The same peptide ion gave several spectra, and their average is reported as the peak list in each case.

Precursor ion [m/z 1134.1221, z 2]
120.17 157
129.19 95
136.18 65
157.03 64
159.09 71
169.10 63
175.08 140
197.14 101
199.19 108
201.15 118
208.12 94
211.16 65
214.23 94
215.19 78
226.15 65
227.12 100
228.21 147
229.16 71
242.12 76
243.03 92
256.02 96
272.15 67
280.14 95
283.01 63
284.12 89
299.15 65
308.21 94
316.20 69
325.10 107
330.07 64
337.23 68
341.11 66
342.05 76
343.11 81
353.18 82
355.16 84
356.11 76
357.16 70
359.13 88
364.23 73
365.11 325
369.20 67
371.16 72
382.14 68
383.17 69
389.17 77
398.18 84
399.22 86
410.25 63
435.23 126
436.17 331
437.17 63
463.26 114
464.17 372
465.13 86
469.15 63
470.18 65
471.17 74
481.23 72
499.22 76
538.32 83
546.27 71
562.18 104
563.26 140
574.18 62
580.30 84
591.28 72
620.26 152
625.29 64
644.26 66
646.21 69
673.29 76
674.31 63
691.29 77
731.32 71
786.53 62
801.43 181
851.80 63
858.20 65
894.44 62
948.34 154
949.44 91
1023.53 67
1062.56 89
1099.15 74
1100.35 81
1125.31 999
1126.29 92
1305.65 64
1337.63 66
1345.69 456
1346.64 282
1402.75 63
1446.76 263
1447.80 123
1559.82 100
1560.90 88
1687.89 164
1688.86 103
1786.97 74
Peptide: QPVGVVGAITPWNFPLAMITR
Confidence: 0.99
Close rivals: n/a
Cleavages seen: 13 of 20
Ions assigned: 175.08: y1, 389.17: y3, 591.28: y5, 801.43: y7, 1062.56: y9, 1345.69: y11, 673.29: y11++, 1446.76: y12, 1559.82: y13, 1687.89: y15, 1786.97: y16, 226.15: b2, 325.10: b3, 382.14: b4, 481.23: b5, 580.30: b6, 157.03: y1-H2O, 371.16: y3-H2O, 574.18: y5-NH3, 208.12: b2-H2O, 308.21: b3-NH3, 364.23: b4-H2O, 365.11: b4-NH3, 463.26: b5-H2O, 464.17: b5-NH3, 562.18: b6-H2O, 563.26: b6-NH3, 620.26: b7-NH3, 691.29: b8-NH3, 1125.31: parent-H2O++, 120.17: immonium F, 159.09: immonium W, 465.13: b5-NH3 isotope, 1346.64: y11 isotope, 1447.80: y12 isotope, 1560.90: y13 isotope, 1688.86: y15 isotope

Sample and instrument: The sample originates from Zea mays. Fragmentation mode: HCD. Low-resolution MS/MS; allow 0.5 m/z on fragment masses.